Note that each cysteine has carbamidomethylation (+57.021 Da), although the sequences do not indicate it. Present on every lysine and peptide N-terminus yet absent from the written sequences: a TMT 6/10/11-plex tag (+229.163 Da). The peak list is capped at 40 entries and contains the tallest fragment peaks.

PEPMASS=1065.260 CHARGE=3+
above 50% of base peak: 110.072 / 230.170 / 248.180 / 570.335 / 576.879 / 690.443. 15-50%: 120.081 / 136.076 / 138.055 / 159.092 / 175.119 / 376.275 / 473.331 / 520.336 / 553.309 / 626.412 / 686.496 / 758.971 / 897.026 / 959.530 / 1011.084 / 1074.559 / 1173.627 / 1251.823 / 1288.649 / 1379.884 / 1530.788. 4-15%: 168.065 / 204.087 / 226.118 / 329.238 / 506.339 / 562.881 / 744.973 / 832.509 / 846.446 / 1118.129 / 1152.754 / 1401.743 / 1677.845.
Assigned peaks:
  110.072 Imm-H
  120.081 Imm-F
  175.119 y1
  226.118 internal-PQ
  230.170 tag ion
  329.238 b1
  520.336 b5++
  553.309 y5-NH3
  570.335 y5
  576.879 b6++
  626.412 b7++
  686.496 b2
  690.443 b8++
  758.971 b9++
  832.509 b10++
  846.446 y7
  897.026 b11++
  959.530 y8
  1011.084 b13++
  1074.559 y9
  1118.129 b15++
  1152.754 b6
  1173.627 y10
  1251.823 b7
  1288.649 y11
  1379.884 b8
  1401.743 y12
  1530.788 y13
  1677.845 y14
Proposed sequence: VKPQQLVQHFEIDVDIFEPQGIR 99%
Mods: only the fixed ones
Bonds covered: 16 of 22
From protein: Inter-alpha-trypsin inhibitor heavy chain H1 (ITIH1, Q0VCM5)
Residues: 176-198
Organism: Bos taurus

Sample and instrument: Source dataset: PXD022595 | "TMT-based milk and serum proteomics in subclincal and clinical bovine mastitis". Sample from Bos taurus. Sample conditions: material: serum. The digestion used trypsin. Mass spectrometer used: Q Exactive.